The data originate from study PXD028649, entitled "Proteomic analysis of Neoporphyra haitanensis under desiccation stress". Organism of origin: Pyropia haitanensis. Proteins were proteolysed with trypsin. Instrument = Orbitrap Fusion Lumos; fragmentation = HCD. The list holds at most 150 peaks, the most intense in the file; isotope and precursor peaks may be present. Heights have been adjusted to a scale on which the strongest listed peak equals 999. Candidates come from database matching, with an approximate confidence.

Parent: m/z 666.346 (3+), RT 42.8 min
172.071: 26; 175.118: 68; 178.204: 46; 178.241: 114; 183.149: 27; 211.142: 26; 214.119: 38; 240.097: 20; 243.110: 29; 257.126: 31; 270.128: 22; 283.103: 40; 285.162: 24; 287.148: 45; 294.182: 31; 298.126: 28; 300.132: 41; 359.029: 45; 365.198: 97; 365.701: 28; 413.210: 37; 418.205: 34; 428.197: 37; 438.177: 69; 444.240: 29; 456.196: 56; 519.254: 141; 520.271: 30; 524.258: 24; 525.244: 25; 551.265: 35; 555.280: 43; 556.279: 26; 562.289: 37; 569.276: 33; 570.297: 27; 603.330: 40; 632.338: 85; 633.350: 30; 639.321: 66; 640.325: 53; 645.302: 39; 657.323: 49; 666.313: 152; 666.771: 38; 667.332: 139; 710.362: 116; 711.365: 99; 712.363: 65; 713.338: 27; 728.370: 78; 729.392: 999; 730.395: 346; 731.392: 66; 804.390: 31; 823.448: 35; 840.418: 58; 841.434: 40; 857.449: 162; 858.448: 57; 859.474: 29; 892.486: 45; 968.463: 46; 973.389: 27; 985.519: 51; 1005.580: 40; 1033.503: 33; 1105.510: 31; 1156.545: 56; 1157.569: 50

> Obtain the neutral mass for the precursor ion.
The calculation (m/z − 1.00728) × 3 returns 1996.016 Da.

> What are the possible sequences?
QWGTLAALGNQQPITNER
Match probability: 99%
Competing matches: none in contention

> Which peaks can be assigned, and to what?
729.392 [y6]; 730.395 [y6 13C]; 857.449 [y7]; 519.254 [y4]; 710.362 [b7-H2O]; 711.365 [b7-H2O 13C]; 365.198 [y6^2]; 632.338 [y5]; 728.370 [b7]; 175.118 [y1]; 731.392 [y6 13C2]; 639.321 [b6-H2O]; 712.363 [b7-H2O 13C2]; 840.418 [y7-NH3]; 858.448 [y7 13C]; 456.196 [b4-NH3]; 640.325 [b6-H2O 13C]; 985.519 [y8]; 287.148 [a2]; 555.280 [int. PITNE]; 300.132 [int. GNQ]; 823.448 [b8-H2O]; 418.205 [y3]; 569.276 [b5-NH3]; 257.126 [int. QQ]; 243.110 [int. NQ]; 365.701 [y6^2 13C]; 183.149 [int. PI-CO]; 172.071 [int. GN]; 211.142 [int. PI]; 556.279 [int. PITNE 13C]

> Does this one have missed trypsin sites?
No, none.

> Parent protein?
Uncharacterized protein (I4F81_009612, A0ACC3CB70, Pyropia yezoensis), residues 113 to 130.

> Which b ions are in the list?
b7.

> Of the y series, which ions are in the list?
y1, y3, y4, y5, y6, y7 and y8.